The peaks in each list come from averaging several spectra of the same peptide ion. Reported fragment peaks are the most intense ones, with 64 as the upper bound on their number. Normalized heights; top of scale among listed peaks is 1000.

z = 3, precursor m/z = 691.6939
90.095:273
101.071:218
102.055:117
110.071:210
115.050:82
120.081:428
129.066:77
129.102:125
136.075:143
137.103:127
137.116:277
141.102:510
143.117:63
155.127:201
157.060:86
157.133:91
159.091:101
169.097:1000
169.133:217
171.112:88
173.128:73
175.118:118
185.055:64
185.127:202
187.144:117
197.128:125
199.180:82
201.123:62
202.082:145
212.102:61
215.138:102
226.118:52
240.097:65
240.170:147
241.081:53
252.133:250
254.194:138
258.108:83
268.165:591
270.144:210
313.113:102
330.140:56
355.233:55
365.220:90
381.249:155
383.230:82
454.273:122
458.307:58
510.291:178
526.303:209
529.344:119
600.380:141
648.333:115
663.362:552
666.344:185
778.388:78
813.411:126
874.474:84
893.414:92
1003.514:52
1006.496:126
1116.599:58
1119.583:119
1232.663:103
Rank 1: SNQEPATILLIDDHPMLR[Label:13C(6)15N(4)]
Certainty: 99%
Modified residues: a heavy SILAC label on R18; Chemical formula: C83[13C]6H147N21[15N]4O29S; Intensity explained: 29%; Protein: Nitrate/nitrite response regulator protein NarL (narL, P0AF28); Order taken from the database: S1-N2, E4-I8, P15-L17
Labelled peaks: 663.362 (y5) | 252.133 (internal PAT-H2O) | 101.071 (imm Q) | 110.071 (imm H) | 270.144 (internal PAT) | 526.303 (y4) | 185.127 (y1) | 202.082 (b2) | 1006.496 (y8) | 1119.583 (y9) | 102.055 (imm E) | 1232.663 (y10) | 313.113 (b3-NH3) | 893.414 (y7) | 383.230 (internal PATI) | 778.388 (y6) | 185.055 (b2-NH3) | 330.140 (b3)

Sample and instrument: The sample was sourced from Escherichia coli. Fragmentation | HCD.